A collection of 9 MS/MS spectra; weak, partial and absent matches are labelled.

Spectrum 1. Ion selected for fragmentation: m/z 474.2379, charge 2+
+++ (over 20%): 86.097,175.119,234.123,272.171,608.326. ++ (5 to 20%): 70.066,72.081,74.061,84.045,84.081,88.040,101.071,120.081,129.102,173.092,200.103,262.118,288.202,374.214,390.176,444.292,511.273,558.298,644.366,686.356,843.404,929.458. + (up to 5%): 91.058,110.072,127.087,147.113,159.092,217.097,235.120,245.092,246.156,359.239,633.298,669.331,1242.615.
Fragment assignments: y1 (175.119), y2 (272.171), y4 (558.298), y5 (686.356), b2 (262.118), b3 (390.176), y5-17 (669.331), b2-17 (245.092), a2 (234.123), Imm-P (70.066), Imm-Q-17 (84.045), Imm-D (88.040), Imm-Q (101.071), Imm-F (120.081)
Interpretation: NFQK[Carbamyl]DPR (good)
Mods: carbamylation on K4 | Chemical formula: C40H62N14O13 | Mass error: -0.9 ppm | Cleavages seen: 4 of 6 | Protein's organism: Pseudomonas aeruginosa

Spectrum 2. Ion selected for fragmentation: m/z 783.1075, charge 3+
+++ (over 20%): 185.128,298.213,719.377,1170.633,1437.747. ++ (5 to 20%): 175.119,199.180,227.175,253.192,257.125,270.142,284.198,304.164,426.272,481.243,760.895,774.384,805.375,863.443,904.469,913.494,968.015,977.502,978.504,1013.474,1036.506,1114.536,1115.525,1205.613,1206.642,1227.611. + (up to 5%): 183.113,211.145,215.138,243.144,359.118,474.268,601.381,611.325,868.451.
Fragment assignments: y1 (175.119), y2 (304.164), y4 (474.268), y5 (611.325), y8 (1013.474), y9 (1114.536), y10 (1227.611), y12 (1437.747), y12(2+) (719.377), y15(2+) (868.451), y18(2+) (968.015), b2 (185.128), b3 (298.213), LL-28 internal (199.180), LP internal (211.145), LT internal (215.138), LL internal (227.175), AAN internal (257.125), LLG internal (284.198)
Interpretation: LALLGAAANLPLLTEC[Carbamidomethyl]LHGIER as its M+2 isotope (firm)
Mods: carbamidomethylation on C16 | Chemical formula: C104H177N29O30S | Cleavages seen: 12 of 21 | Protein's organism: Pseudomonas aeruginosa

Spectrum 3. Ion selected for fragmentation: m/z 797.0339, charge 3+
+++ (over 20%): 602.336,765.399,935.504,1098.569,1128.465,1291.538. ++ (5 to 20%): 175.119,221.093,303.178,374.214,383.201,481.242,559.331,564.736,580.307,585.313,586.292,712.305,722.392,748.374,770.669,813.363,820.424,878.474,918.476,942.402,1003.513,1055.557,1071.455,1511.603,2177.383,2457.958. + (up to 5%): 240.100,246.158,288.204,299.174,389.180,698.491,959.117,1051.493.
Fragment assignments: y1 (175.119), y2 (246.158), y3 (303.178), y4 (374.214), y6 (602.336), y7 (765.399), y7(2+) (383.201), y8 (878.474), y9 (935.504), y10 (1098.569), b6 (712.305), b7 (813.363), b8 (942.402), b9 (1071.455), b10 (1128.465), b10(2+) (564.736), b11 (1291.538), b13 (1511.603), y6-17 (585.313), y7-17 (748.374), y9-17 (918.476), GY internal (221.093)
Interpretation: M[Oxidation]DAHQLTEEGYYGIYGK[Carbamyl]AGAR (good)
Mods: oxidation on M1 and carbamylation on K17 | Chemical formula: C103H153N29O35S | Mass error: -0.2 ppm | Cleavages seen: 14 of 20 | Protein's organism: Pseudomonas aeruginosa

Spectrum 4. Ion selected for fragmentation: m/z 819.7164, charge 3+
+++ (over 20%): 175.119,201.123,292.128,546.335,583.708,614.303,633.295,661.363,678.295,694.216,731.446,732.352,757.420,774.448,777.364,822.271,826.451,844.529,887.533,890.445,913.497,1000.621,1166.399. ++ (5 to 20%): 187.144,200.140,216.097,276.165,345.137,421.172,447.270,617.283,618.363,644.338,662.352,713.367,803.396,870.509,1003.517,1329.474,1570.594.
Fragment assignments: y1 (175.119), y2 (276.165), y3 (447.270), y4 (546.335), y5 (661.363), y6 (774.448), y7 (887.533), y8 (1000.621), b5 (694.216), b6 (822.271), b9 (1166.399), b10 (1329.474), b12 (1570.594), y5-17 (644.338), y6-17 (757.420), y7-17 (870.509), QS internal (216.097), YQ internal (292.128), QEY internal (421.172)
Interpretation: C[Carbamidomethyl]EM[Oxidation]EQQSQEYQILLDVK[Carbamyl]TR (good)
Mods: carbamidomethylation on C1, oxidation on M3 and carbamylation on K17 | Chemical formula: C101H165N29O38S2 | Mass error: -1.5 ppm | Cleavages seen: 12 of 18 | Protein's organism: Homo sapiens

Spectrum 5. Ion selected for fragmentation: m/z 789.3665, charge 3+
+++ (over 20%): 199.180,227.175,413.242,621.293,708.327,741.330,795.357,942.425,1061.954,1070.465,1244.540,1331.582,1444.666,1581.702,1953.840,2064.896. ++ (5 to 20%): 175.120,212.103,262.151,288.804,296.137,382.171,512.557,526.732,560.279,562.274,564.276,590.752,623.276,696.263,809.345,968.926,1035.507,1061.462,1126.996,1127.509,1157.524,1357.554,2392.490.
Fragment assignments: y1 (175.120), y2 (262.151), y5 (564.276), y6 (621.293), y7 (708.327), y8 (795.357), y9 (942.425), y10 (1070.465), y11 (1157.524), y12 (1244.540), y13 (1331.582), y14 (1444.666), y15 (1581.702), y19 (1953.840), y21(2+) (1126.996), b2 (227.175), b3 (413.242), b9 (1035.507), y10-18(2+) (526.732), y19-17(2+) (968.926), y20-18(2+) (1061.462), y20-17(2+) (1061.954), a2 (199.180)
Interpretation: LLE[Carbamidomethyl]GEDAHLSSSQFSSGSQSSR (speculative); or LLEGEDAH[Carbamidomethyl]LSSSQFSSGSQSSR (speculative); or LLEGED[Carbamidomethyl]AHLSSSQFSSGSQSSR (speculative); or LLEGE[Carbamidomethyl]DAHLSSSQFSSGSQSSR (speculative)
These differ only in where the modification sits.

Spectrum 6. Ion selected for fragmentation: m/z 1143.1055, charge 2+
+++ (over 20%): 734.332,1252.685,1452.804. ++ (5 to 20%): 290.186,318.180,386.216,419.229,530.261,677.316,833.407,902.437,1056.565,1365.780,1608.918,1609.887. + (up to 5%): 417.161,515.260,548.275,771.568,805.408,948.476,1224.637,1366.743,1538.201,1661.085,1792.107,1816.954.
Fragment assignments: y3 (386.216), y4 (515.260), y9 (1056.565), y11 (1252.685), y12 (1365.780), y13 (1452.804), y15 (1608.918), b2 (318.180), b3 (419.229), b4 (548.275), b5 (677.316), b6 (734.332), b7 (833.407), b4-18 (530.261), b8-18 (902.437), a2 (290.186), a7 (805.408), TEEG internal (417.161)
Interpretation: [Carbamidomethyl]-IFTEEGVSIPVTVIEVEPNR (fair)

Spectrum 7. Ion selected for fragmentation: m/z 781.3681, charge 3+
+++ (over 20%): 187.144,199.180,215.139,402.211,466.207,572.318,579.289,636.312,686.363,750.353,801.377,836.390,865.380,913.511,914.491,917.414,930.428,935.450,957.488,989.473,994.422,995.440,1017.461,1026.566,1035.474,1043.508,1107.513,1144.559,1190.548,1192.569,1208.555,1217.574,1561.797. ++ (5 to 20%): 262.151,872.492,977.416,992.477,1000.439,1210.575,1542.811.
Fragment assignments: y2 (262.151), y4 (466.207), y5 (579.289), y6 (636.312), y7 (750.353), y8 (865.380), y9 (994.422), y10 (1107.513), y11 (1208.555), b9 (1035.474), y4-64 (402.211), y10-64 (1043.508), y11-64 (1144.559), y11-18 (1190.548), b9-18 (1017.461), b11-18 (1217.574), b17-17(2+) (930.428), TL-28 internal (187.144), TL internal (215.139)
Interpretation: VSFDK[Carbamyl]EANTVTLEDNGIGM[Oxidation]SR (good)
Mods: carbamylation on K5 and oxidation on M19 | Chemical formula: C96H156N28O38S | Mass error: -1.3 ppm | Cleavages seen: 10 of 20 | Protein's organism: Pseudomonas aeruginosa

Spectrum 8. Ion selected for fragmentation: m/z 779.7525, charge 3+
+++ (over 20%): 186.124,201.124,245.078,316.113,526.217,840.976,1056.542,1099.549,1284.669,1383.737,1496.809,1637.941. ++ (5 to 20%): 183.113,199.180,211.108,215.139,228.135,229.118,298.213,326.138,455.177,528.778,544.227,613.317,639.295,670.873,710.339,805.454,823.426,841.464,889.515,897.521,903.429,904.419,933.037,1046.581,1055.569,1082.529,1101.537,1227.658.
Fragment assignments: y8 (903.429), y10 (1099.549), y11 (1227.658), y12 (1284.669), y13 (1383.737), y14 (1496.809), y15(2+) (805.454), y16(2+) (840.976), y17(2+) (897.521), y18(2+) (933.037), b2 (229.118), b5 (544.227), y10-17 (1082.529), b2-18 (211.108), b3-18 (326.138), b4-18 (455.177), b5-18 (526.217), b6-18 (639.295), b7-18 (710.339), b8-18 (823.426), a2 (201.124), GK internal (186.124), VGA internal (228.135), DE internal (245.078), LAL internal (298.213), DEA internal (316.113)
Interpretation: EVDEALALLVGKPVGAQDEK[Carbamyl]GR (tentative); or EVDEALALLVGK[Carbamyl]PVGAQDEKGR (speculative)
These differ only in where the modification sits.

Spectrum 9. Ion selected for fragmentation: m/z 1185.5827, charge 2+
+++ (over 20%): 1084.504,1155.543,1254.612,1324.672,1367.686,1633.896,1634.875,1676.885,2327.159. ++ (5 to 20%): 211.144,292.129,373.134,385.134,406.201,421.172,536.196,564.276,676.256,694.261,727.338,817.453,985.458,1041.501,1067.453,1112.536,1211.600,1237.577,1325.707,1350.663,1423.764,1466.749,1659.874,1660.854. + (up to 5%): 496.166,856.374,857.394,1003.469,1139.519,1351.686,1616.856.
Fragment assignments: y4 (406.201), y6 (564.276), y7 (727.338), y8 (856.374), y10 (1084.504), y11 (1155.543), y12 (1254.612), y13 (1367.686), y14 (1466.749), y16 (1676.885), b2 (292.129), b3 (421.172), b4 (536.196), b6 (694.261), b9 (1003.469), y12-17 (1237.577), y13-17 (1350.663), y16-17 (1659.874), b6-18 (676.256), b9-18 (985.458), PL internal (211.144), QED internal (373.134)
Interpretation: YQEDGTPLVIVAGK[Carbamyl]EYGTGSSR (good)
Mods: carbamylation on K14 | Chemical formula: C102H160N28O37 | Mass error: +0.4 ppm | Cleavages seen: 13 of 21 | Protein's organism: Pseudomonas aeruginosa

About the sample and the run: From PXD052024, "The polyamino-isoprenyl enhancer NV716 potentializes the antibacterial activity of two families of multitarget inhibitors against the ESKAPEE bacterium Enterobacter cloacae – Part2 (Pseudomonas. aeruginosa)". Source organism: Pseudomonas aeruginosa BWHPSA046. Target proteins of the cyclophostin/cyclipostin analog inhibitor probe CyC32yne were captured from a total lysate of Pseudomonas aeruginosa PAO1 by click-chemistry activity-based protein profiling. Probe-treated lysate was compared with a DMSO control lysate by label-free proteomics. The sample was digested using trypsin. The instrument was Q Exactive Plus. Fragment m/z values are singly charged equivalents where a charge could be assigned, and as recorded otherwise.